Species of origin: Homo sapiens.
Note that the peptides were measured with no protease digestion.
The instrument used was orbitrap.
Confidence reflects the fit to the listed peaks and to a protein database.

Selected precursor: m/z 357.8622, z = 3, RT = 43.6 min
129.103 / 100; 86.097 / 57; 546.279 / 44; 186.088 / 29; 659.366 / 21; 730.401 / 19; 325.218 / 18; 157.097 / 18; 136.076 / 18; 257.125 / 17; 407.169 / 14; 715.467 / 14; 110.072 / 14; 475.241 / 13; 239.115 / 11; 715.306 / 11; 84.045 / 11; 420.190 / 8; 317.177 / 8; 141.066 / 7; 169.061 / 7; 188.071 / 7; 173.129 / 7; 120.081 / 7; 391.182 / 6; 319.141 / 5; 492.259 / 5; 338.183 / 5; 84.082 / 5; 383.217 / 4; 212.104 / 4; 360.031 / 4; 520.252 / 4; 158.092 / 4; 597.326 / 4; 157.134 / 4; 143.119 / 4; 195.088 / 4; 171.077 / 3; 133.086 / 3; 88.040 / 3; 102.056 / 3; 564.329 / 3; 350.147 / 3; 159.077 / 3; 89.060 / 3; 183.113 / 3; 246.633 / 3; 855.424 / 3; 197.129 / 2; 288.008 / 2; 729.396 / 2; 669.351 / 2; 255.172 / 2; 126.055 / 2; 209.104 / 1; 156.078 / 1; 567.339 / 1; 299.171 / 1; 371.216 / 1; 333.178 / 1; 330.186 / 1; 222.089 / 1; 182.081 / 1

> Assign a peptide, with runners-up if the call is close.
GVANALAHRY
Chance of being right: 0.99

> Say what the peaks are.
182.081 [y1] | 338.183 [y2] | 475.241 [y3] | 546.279 [y4] | 659.366 [y5] | 330.186 [y5^2+] | 730.401 [y6] | 157.097 [b2] | 129.103 [a2] | 158.092 [int. AN-CO] | 186.088 [int. AN] | 209.104 [int. AH] | 257.125 [int. ANA] | 299.171 [int. NAL] | 86.097 [Imm-L/I] | 110.072 [Imm-H] | 136.076 [Imm-Y]

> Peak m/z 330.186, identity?
The signal at m/z 330.186 is annotated y5^2+: the last 5 residues (LAHRY), charge 2+.